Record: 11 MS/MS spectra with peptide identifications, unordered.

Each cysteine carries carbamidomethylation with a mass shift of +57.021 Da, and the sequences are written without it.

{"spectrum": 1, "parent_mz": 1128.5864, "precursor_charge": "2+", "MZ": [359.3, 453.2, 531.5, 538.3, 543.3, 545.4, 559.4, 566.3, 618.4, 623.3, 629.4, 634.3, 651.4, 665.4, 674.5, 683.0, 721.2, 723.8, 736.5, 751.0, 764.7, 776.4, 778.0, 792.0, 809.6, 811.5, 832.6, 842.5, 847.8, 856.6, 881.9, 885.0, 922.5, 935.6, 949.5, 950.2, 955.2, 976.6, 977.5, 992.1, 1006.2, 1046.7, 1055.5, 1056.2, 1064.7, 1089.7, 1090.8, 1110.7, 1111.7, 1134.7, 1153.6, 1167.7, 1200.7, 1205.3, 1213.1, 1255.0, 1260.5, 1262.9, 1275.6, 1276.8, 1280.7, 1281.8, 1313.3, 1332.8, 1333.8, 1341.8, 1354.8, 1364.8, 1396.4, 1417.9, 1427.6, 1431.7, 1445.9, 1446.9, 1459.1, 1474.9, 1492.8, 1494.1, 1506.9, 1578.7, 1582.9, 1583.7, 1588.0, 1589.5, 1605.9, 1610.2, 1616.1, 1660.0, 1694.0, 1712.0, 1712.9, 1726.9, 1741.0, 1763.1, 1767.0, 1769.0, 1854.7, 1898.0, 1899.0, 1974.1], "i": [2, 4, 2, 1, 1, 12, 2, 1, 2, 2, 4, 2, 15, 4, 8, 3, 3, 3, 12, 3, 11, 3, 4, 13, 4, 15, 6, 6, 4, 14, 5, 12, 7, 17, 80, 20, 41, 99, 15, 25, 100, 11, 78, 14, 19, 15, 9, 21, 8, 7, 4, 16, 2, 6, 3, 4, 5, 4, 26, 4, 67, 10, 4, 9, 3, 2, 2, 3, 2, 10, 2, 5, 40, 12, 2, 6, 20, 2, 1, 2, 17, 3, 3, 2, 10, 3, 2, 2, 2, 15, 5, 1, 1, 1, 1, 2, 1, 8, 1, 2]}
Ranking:
#1 AFEFRLPDIGEGIHEGEIVK: 99%
Mods: none
Elemental formula: C103H158N26O31
Precursor mass error: -0.2 ppm
Observed mass: 2255.158 Da
Fragment assignments:
359.3,y3
545.4,y5
634.3,b5-NH3
651.4,b5
674.5,y6
736.5,a6
764.7,b6
792.0,b14(2+)
811.5,y7
856.6,b15(2+)
885.0,b16(2+)
949.5,b17(2+)
955.2,y17(2+)
976.6,b8
977.5,b8 isotope
1006.2,b18(2+)
1046.7,b19-H2O(2+)
1055.5,b19(2+)
1089.7,b9
1090.8,b9 isotope
1110.7,y10
1111.7,y10 isotope
1167.7,y11
1262.9,y12-H2O
1275.6,b11
1276.8,b11 isotope
1280.7,y12
1281.8,y12 isotope
1332.8,b12
1333.8,b12 isotope
1417.9,a13
1445.9,b13
1446.9,b13 isotope
1474.9,y14-H2O
1492.8,y14
1582.9,b14
1583.7,b14 isotope
1588.0,y15-H2O
1605.9,y15
1712.0,b15
1712.9,b15 isotope
1769.0,b16
1898.0,b17
1899.0,b17 isotope

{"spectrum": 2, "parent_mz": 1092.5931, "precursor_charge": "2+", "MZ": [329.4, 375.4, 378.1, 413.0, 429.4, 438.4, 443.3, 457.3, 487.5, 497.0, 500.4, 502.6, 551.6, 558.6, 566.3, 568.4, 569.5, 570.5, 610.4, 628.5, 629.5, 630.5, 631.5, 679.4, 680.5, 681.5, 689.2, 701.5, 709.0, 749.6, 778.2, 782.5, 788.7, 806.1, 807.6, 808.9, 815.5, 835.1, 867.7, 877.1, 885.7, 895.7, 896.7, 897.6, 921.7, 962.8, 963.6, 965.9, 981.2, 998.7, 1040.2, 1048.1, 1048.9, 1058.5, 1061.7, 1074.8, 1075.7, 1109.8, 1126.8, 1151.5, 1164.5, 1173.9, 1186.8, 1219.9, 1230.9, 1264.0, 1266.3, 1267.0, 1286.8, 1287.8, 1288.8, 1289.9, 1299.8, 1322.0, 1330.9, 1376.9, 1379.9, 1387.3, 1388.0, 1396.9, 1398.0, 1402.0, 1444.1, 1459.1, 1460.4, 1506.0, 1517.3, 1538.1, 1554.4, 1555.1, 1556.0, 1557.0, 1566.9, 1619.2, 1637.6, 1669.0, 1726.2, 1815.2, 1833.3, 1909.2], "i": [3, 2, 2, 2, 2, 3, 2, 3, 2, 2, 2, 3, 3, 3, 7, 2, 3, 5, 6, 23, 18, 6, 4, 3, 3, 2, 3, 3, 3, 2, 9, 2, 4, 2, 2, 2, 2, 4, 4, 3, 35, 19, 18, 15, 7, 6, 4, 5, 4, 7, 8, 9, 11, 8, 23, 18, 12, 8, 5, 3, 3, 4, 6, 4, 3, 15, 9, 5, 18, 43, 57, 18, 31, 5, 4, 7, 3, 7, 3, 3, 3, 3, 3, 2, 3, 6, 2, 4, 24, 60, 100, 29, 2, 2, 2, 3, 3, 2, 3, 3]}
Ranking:
#1 TLHDVLELHQIPGIAGVDTR: 99%
Mods: none
Elemental formula: C96H158N28O30
Precursor mass error: +0.8 ppm
Organism: Staphylococcus aureus
Observed mass: 2183.172 Da
Fragment assignments:
566.3,b5
679.4,b6
689.2,y13(2+)
788.7,y8
867.7,y9-H2O
885.7,y9
921.7,b8
998.7,y10
1058.5,b9
1126.8,y11
1186.8,b10
1264.0,y12
1299.8,b11
1376.9,y13
1379.9,b12-NH3
1396.9,b12
1398.0,b12 isotope
1506.0,y14
1566.9,b14
1619.2,y15
1815.2,y17-H2O
1833.3,y17
1909.2,b18

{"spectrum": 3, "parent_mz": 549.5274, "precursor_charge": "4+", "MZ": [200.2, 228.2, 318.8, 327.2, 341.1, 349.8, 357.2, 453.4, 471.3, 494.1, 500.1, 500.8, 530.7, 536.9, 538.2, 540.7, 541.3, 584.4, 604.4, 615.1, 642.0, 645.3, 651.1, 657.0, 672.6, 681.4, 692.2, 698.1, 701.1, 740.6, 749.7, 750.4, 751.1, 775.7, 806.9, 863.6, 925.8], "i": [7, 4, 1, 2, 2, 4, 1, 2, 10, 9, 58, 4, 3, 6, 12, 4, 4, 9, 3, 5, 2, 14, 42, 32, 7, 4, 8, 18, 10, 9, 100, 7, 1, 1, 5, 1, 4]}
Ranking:
#1 NIENLNPGDSVDHFFLVHK: 90%
Mods: none
Elemental formula: C99H147N27O30
Precursor mass error: -0.1 ppm
Organism: Staphylococcus aureus
Observed mass: 2194.080 Da
Fragment assignments:
200.2,a2
228.2,b2
357.2,b3
471.3,b4
494.1,y13-H2O(3+)
500.1,y13(3+)
538.2,y14(3+)
584.4,b5
615.1,y10(2+)
657.0,y17(3+)
672.6,y11(2+)
681.4,b6-NH3
698.1,b6
701.1,y12(2+)
740.6,y13-H2O(2+)
749.7,y13(2+)

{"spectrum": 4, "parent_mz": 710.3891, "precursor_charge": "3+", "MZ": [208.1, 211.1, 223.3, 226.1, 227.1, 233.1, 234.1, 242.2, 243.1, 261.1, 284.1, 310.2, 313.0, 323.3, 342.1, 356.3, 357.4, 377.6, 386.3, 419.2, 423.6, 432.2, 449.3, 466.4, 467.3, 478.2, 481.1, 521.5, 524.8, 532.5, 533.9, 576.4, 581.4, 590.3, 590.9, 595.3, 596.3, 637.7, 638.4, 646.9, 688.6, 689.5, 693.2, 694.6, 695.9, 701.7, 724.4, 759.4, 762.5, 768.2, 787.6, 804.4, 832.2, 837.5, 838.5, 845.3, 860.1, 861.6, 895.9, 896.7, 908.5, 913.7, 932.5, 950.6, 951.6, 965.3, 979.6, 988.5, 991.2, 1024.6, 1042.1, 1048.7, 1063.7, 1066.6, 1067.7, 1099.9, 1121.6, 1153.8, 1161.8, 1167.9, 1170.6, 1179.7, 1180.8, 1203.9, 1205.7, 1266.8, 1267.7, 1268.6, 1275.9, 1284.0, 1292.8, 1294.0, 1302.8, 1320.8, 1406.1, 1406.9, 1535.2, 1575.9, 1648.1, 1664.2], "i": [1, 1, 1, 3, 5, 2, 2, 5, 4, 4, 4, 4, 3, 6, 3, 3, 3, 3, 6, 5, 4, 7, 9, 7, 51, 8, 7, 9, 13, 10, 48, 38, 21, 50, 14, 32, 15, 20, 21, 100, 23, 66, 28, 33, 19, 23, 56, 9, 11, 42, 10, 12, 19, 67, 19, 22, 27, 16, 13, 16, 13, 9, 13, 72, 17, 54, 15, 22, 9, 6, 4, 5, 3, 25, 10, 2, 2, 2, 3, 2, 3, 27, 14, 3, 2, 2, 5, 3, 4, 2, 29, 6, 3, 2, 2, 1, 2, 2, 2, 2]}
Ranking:
#1 HLM[Oxidation]NKKQGLLLFSGPTGSGK: 85%
Mods: oxidation on M3
Elemental formula: C94H157N27O27S
Precursor mass error: -0.4 ppm
Organism: Staphylococcus aureus
Observed mass: 2128.145 Da
Fragment assignments:
419.2,y9(2+)
432.2,y5-NH3
449.3,y5
532.5,y11(2+)
533.9,b9(2+)
581.4,b10-H2O(2+)
590.3,b10(2+)
646.9,b11(2+)
832.2,b15-H2O(2+)
837.5,y9
838.5,y9 isotope
932.5,y10-H2O
950.6,y10
951.6,y10 isotope
1048.7,b9-H2O
1063.7,y11
1066.6,b9
1067.7,b9 isotope
1161.8,b10-H2O
1179.7,b10
1180.8,b10 isotope
1292.8,b11
1294.0,b11 isotope

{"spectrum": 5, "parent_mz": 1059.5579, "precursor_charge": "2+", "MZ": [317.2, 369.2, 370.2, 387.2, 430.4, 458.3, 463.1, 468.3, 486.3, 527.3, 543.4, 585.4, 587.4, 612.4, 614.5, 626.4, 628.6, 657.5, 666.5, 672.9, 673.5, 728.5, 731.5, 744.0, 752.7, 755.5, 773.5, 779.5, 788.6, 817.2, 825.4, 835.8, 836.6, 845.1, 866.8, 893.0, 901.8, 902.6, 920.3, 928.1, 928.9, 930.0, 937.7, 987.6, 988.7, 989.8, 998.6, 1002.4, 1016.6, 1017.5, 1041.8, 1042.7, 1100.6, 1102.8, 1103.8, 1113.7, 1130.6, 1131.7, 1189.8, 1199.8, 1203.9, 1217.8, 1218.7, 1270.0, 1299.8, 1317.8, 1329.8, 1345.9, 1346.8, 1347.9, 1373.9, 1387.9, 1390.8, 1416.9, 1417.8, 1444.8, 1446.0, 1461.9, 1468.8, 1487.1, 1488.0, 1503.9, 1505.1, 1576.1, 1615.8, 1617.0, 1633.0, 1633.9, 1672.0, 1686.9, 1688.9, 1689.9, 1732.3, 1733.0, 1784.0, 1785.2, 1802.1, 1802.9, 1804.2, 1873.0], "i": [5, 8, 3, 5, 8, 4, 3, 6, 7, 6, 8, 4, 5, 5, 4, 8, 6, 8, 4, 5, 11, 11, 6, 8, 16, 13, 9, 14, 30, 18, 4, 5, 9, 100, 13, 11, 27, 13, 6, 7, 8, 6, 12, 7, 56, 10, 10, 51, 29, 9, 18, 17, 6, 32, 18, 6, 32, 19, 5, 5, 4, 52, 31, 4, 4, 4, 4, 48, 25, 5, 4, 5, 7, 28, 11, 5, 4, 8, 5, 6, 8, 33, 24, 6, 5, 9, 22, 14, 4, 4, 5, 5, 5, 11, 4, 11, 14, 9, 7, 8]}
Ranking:
#1 DSIAVESAKDNPYANLIAVK: 99%
Mods: none
Elemental formula: C93H152N24O32
Precursor mass error: +0.4 ppm
Organism: Staphylococcus aureus
Observed mass: 2117.101 Da
Fragment assignments:
369.2,b4-H2O
387.2,b4
430.4,y4
468.3,b5-H2O
486.3,b5
543.4,y5
587.4,a6
657.5,y6
673.5,y12(2+)
728.5,y7
752.7,y14(2+)
755.5,b8-H2O
773.5,b8
788.6,b15(2+)
817.2,y15(2+)
845.1,b16(2+)
866.8,y16(2+)
988.7,y9
989.8,y9 isotope
998.6,b10-H2O
1002.4,y19(2+)
1016.6,b10
1017.5,b10 isotope
1102.8,y10
1103.8,y10 isotope
1113.7,b11-NH3
1130.6,b11
1131.7,b11 isotope
1217.8,y11
1218.7,y11 isotope
1345.9,y12
1346.8,y12 isotope
1373.9,b13-NH3
1390.8,b13
1416.9,y13
1417.8,y13 isotope
1444.8,b14-NH3
1446.0,b14-NH3 isotope
1461.9,b14
1503.9,y14
1505.1,y14 isotope
1615.8,y15-NH3
1633.0,y15
1633.9,y15 isotope
1672.0,b16-NH3
1688.9,b16
1689.9,b16 isotope
1784.0,b17-H2O
1802.1,b17
1802.9,b17 isotope
1873.0,b18

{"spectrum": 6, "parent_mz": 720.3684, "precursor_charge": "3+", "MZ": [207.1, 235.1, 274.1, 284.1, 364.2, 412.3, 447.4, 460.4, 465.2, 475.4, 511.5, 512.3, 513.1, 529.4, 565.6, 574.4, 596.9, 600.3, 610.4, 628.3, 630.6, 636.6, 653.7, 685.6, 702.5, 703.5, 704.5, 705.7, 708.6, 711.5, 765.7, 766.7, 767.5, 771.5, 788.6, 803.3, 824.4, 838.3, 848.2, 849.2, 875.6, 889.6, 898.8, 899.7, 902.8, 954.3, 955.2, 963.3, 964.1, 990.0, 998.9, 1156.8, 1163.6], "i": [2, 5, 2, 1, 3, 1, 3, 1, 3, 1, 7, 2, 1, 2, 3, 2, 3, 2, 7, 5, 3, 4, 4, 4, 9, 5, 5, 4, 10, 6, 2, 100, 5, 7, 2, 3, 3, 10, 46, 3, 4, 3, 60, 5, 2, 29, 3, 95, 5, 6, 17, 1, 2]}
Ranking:
#1 YAETYPELAEEFKLAISGK: 90%
Mods: none
Elemental formula: C100H151N21O32
Precursor mass error: -0.0 ppm
Organism: Staphylococcus aureus
Observed mass: 2158.083 Da
Fragment assignments:
235.1,b2
364.2,b3
465.2,b4
596.9,y11(2+)
628.3,b5
653.7,y12(2+)
766.7,y14(2+)
848.2,y15(2+)
898.8,y16(2+)
954.3,y17-H2O(2+) or y17-NH3(2+)
963.3,y17(2+)
998.9,y18(2+)

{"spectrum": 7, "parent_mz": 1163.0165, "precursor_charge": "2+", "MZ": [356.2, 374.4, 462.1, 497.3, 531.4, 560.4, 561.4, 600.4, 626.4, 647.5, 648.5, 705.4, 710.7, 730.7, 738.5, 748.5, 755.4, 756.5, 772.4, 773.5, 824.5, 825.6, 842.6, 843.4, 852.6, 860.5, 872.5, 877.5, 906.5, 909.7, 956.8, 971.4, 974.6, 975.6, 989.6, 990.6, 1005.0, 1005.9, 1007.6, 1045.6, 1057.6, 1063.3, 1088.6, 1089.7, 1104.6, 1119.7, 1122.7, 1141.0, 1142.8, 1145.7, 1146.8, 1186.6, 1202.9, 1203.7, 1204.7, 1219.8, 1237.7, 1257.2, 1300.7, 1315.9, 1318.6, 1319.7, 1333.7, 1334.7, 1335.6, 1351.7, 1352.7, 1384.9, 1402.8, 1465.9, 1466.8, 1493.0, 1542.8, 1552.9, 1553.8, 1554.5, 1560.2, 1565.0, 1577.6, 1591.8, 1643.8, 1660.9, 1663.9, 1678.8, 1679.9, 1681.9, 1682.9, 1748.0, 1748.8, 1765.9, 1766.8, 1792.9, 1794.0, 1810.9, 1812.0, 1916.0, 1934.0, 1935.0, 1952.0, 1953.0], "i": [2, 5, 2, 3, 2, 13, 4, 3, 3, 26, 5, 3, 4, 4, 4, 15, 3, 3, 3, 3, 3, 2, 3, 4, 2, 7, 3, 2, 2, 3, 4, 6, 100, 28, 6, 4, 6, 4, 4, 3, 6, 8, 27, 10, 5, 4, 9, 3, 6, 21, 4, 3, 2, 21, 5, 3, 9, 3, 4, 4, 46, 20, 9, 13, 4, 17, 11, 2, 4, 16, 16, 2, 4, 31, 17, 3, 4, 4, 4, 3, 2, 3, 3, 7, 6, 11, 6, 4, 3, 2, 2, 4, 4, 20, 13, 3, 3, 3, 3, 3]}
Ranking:
#1 SLNSIEESFDDNPETSWQAR: 99%
Mods: none
Elemental formula: C98H145N27O39
Precursor mass error: -0.4 ppm
Organism: Staphylococcus aureus
Observed mass: 2324.018 Da
Fragment assignments:
497.3,b5-H2O
560.4,y4
561.4,y4 isotope
626.4,b6-H2O
647.5,y5
648.5,y5 isotope
748.5,y6
755.4,b7-H2O
756.5,b7-NH3
773.5,b7
842.6,b8-H2O
843.4,b8-NH3
877.5,y7
974.6,y8
975.6,y8 isotope
989.6,b9-H2O
1007.6,b9
1063.3,y18(2+)
1088.6,y9
1089.7,y9 isotope
1104.6,b10-H2O
1119.7,y19(2+)
1122.7,b10
1186.6,y10-NH3
1203.7,y10
1204.7,y10 isotope
1219.8,b11-H2O
1237.7,b11
1300.7,y11-H2O
1318.6,y11
1319.7,y11 isotope
1333.7,b12-H2O
1334.7,b12-NH3
1335.6,b12-NH3 isotope
1351.7,b12
1352.7,b12 isotope
1465.9,y12
1466.8,y12 isotope
1552.9,y13
1553.8,y13 isotope
1660.9,b15-H2O
1663.9,y14-H2O
1678.8,b15
1679.9,b15 isotope
1681.9,y14
1682.9,y14 isotope
1748.0,b16-H2O
1765.9,b16
1766.8,b16 isotope
1792.9,y15-H2O
1810.9,y15
1812.0,y15 isotope
1934.0,b17-H2O
1952.0,b17
1953.0,b17 isotope

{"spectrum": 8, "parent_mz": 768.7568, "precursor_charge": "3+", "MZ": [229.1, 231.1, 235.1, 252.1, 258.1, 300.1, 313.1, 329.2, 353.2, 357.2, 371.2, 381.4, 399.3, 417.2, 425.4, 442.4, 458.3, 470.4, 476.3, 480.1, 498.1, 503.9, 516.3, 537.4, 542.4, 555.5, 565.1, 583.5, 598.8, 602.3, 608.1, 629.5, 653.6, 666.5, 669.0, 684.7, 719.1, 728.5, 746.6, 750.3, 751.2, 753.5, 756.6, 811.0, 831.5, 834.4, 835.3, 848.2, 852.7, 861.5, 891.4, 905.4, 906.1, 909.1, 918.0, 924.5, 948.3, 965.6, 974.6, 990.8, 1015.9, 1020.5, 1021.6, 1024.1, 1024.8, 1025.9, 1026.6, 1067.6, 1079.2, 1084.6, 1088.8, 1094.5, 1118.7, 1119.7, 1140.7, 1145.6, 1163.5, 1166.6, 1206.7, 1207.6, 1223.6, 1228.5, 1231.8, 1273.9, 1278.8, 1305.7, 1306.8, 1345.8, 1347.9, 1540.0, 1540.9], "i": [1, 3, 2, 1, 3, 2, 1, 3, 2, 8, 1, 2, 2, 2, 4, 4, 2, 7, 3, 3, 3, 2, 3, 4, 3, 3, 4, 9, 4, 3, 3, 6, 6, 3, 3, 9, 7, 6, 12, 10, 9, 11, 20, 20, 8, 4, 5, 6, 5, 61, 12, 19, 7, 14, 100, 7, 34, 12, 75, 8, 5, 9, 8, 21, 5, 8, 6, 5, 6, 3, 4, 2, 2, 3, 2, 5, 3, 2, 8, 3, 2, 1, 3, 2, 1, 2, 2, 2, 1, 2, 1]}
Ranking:
#1 GAEVILTDTFALNKPAQGLFAK: 99%
Mods: none
Elemental formula: C106H170N26O31
Precursor mass error: -1.7 ppm
Organism: Staphylococcus aureus
Observed mass: 2303.249 Da
Fragment assignments:
258.1,b3
357.2,b4
470.4,b5
537.4,y10(2+)
583.5,b6
629.5,y12(2+)
666.5,b7-H2O
684.7,b7
753.5,y14(2+)
811.0,y15(2+)
831.5,y8
861.5,y16(2+)
905.4,b18-H2O(2+) or b18-NH3(2+)
909.1,y17-H2O(2+)
918.0,y17(2+)
965.6,y18-H2O(2+)
974.6,y18(2+)
1024.1,y19(2+)
1088.8,y20(2+)
1118.7,b11
1231.8,b12
1345.8,b13

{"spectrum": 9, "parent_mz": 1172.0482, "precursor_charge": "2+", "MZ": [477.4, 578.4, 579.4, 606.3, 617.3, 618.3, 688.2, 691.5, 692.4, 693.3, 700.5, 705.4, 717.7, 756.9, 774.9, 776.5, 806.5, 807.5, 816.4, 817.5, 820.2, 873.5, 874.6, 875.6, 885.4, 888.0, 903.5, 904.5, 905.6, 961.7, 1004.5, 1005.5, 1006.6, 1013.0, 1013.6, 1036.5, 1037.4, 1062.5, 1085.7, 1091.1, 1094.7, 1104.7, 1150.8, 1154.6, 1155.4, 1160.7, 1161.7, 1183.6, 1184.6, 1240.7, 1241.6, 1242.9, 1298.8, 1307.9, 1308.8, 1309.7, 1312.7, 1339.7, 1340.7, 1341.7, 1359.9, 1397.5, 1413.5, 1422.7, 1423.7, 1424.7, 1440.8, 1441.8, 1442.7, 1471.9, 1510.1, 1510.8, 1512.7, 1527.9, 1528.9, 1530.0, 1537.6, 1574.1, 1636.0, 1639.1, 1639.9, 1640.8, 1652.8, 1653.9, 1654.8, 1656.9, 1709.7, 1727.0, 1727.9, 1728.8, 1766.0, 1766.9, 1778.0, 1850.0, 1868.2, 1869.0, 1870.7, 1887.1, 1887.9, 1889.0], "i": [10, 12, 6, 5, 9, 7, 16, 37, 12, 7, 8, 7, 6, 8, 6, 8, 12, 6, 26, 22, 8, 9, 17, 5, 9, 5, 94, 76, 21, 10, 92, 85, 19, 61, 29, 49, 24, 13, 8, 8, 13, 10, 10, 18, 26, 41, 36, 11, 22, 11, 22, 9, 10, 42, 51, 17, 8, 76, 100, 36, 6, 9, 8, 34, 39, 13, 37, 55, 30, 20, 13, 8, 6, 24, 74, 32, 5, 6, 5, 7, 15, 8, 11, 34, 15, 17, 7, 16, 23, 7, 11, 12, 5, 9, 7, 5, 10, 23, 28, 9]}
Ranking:
#1 VGYHCAQGYFGVTPDLTCLGK: 99%
Mods: only the fixed ones
Elemental formula: C104H155N27O31S2
Precursor mass error: -0.2 ppm
Organism: Staphylococcus aureus
Observed mass: 2342.082 Da
Fragment assignments:
477.4,y4
578.4,y5
617.3,b5
688.2,b6
691.5,y6
692.4,y6 isotope
806.5,y7
807.5,y7 isotope
816.4,b7
873.5,b8
903.5,y8
1004.5,y9
1013.0,y18(2+)
1036.5,b9
1037.4,b9 isotope
1160.7,y11
1161.7,y11 isotope
1183.6,b10
1240.7,b11
1307.9,y12
1339.7,b12
1422.7,b13-H2O
1423.7,b13-NH3
1424.7,b13-NH3 isotope
1440.8,b13
1510.8,y14-NH3
1527.9,y14
1537.6,b14
1652.8,b15
1727.0,y16
1887.1,y17

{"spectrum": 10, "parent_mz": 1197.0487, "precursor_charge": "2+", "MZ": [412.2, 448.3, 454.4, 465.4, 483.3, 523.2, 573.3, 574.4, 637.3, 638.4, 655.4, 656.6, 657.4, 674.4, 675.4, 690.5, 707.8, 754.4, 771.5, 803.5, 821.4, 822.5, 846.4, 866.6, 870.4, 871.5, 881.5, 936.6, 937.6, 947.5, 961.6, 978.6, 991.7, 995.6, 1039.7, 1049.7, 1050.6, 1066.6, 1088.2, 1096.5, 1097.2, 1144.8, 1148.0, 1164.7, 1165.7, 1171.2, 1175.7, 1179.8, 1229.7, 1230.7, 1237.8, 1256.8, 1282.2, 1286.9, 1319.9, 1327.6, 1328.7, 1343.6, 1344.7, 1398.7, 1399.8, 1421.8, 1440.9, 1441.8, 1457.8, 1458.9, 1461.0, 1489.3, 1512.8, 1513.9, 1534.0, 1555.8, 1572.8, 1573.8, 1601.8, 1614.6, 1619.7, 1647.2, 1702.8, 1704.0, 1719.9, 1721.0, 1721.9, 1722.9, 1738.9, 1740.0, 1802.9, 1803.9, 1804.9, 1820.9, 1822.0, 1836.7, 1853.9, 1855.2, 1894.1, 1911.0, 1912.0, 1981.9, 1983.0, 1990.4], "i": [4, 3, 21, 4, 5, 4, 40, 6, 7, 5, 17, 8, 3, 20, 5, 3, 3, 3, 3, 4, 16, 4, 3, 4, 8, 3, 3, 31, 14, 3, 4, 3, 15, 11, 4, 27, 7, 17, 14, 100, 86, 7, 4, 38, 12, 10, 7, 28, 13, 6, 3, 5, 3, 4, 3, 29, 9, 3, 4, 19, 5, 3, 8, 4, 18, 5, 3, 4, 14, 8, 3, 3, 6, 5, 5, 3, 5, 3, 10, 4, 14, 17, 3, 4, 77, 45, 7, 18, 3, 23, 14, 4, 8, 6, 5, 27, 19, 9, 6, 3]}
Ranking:
#1 SNPLAGDPENAYDIDFTPSNAGK: 99%
Mods: none
Elemental formula: C103H153N27O39
Precursor mass error: +0.4 ppm
Observed mass: 2392.083 Da
Fragment assignments:
465.4,b5-H2O
483.3,b5
573.3,y6
574.4,y6 isotope
637.3,b7-H2O
655.4,b7
656.6,b7 isotope
674.4,y7
675.4,y7 isotope
803.5,y8-H2O
821.4,y8
822.5,y8 isotope
870.4,y16(2+)
881.5,b9
936.6,y9
937.6,y9 isotope
978.6,b10-NH3
991.7,y19(2+)
995.6,b10
1049.7,y10
1050.6,y10 isotope
1066.6,b11
1096.5,y21(2+)
1164.7,y11
1165.7,y11 isotope
1229.7,b12
1230.7,b12 isotope
1327.6,y12 or b13-NH3
1344.7,b13
1398.7,y13
1399.8,y13 isotope
1457.8,b14
1458.9,b14 isotope
1512.8,y14
1513.9,y14 isotope
1555.8,b15-NH3
1572.8,b15
1573.8,b15 isotope
1702.8,b16-NH3
1719.9,b16
1738.9,y16
1740.0,y16 isotope
1802.9,b17-H2O
1803.9,b17-NH3
1804.9,b17-NH3 isotope
1820.9,b17
1822.0,b17 isotope
1853.9,y17
1911.0,y18
1912.0,y18 isotope
1981.9,y19
1983.0,y19 isotope

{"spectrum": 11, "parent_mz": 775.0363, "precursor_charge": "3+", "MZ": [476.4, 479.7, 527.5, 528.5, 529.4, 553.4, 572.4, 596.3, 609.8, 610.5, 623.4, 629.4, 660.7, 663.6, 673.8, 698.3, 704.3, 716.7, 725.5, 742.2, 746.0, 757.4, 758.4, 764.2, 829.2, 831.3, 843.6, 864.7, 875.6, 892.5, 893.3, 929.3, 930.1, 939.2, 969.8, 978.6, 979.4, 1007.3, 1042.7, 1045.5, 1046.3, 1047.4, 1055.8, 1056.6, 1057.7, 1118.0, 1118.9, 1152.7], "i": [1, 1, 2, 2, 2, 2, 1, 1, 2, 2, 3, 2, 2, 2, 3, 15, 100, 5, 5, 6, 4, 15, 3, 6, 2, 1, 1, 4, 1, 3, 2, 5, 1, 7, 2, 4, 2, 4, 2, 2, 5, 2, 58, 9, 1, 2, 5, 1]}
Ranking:
#1 VNPGVEAHTHEFIQTGQEDSK: 99%
Mods: none
Elemental formula: C99H151N29O36
Precursor mass error: -0.3 ppm
Organism: Staphylococcus aureus
Observed mass: 2322.087 Da
Fragment assignments:
698.3,y19-H2O(3+)
704.3,y19(3+)
716.7,b13(2+)
864.7,y15(2+)
892.5,y8
893.3,y8 isotope
978.6,y17(2+)
1007.3,y18(2+)
1042.7,b10
1055.8,y19(2+)

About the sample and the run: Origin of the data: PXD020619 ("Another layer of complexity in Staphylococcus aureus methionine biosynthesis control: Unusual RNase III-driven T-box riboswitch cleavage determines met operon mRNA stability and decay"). Organism: Staphylococcus aureus subsp. aureus str. Newman. Digestion was done with trypsin. Fragment tolerance: 0.5 m/z.